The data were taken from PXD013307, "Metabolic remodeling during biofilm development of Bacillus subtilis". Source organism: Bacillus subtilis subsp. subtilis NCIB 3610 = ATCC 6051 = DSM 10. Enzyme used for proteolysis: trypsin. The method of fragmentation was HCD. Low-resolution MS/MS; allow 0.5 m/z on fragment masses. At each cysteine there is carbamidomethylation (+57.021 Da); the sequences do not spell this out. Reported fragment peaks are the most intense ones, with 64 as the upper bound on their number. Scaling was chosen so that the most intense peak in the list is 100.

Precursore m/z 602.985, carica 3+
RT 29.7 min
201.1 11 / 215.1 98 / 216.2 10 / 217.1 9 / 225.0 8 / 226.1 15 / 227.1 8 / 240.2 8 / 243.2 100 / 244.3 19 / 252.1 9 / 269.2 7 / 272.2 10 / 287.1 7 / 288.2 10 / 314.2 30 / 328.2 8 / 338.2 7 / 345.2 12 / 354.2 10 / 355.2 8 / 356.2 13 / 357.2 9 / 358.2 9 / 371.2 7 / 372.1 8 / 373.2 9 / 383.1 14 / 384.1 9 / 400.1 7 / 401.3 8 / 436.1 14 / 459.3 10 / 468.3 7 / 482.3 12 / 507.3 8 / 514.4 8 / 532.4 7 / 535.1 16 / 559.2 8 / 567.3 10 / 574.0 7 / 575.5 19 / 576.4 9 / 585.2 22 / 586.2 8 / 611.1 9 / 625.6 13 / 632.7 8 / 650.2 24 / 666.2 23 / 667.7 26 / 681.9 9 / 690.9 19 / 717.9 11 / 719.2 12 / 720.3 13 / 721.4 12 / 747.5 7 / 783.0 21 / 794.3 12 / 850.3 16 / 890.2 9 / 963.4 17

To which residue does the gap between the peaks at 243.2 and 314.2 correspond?
The gap comes to 71.0. The residue that fits is alanine (A), residue mass 71.0.

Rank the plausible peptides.
LEALSEQNQKPSHNVI (prob. 99%)

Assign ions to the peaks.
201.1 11 [n/a] / 215.1 98 [a2] / 216.2 10 [n/a] / 217.1 9 [n/a] / 225.0 8 [n/a] / 226.1 15 [n/a] / 227.1 8 [n/a] / 240.2 8 [n/a] / 243.2 100 [b2] / 244.3 19 [n/a] / 252.1 9 [n/a] / 269.2 7 [n/a] / 272.2 10 [n/a] / 287.1 7 [n/a] / 288.2 10 [n/a] / 314.2 30 [b3] / 328.2 8 [y3-NH3] / 338.2 7 [n/a] / 345.2 12 [y3] / 354.2 10 [n/a] / 355.2 8 [n/a] / 356.2 13 [n/a] / 357.2 9 [n/a] / 358.2 9 [n/a] / 371.2 7 [n/a] / 372.1 8 [n/a] / 373.2 9 [n/a] / 383.1 14 [n/a] / 384.1 9 [n/a] / 400.1 7 [n/a] / 401.3 8 [n/a] / 436.1 14 [n/a] / 459.3 10 [n/a] / 468.3 7 [n/a] / 482.3 12 [y4] / 507.3 8 [b9++] / 514.4 8 [b5] / 532.4 7 [n/a] / 535.1 16 [n/a] / 559.2 8 [n/a] / 567.3 10 [n/a] / 574.0 7 [y10-H2O++] / 575.5 19 [n/a] / 576.4 9 [n/a] / 585.2 22 [n/a] / 586.2 8 [n/a] / 611.1 9 [n/a] / 625.6 13 [n/a] / 632.7 8 [n/a] / 650.2 24 [n/a] / 666.2 23 [y6] / 667.7 26 [n/a] / 681.9 9 [n/a] / 690.9 19 [y12++] / 717.9 11 [n/a] / 719.2 12 [n/a] / 720.3 13 [n/a] / 721.4 12 [n/a] / 747.5 7 [y13++] / 783.0 21 [y14++] / 794.3 12 [y7] / 850.3 16 [n/a] / 890.2 9 [n/a] / 963.4 17 [n/a]

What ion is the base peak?
Identity of m/z 243.2: b2 - the first 2 residues (LE), charge 1+.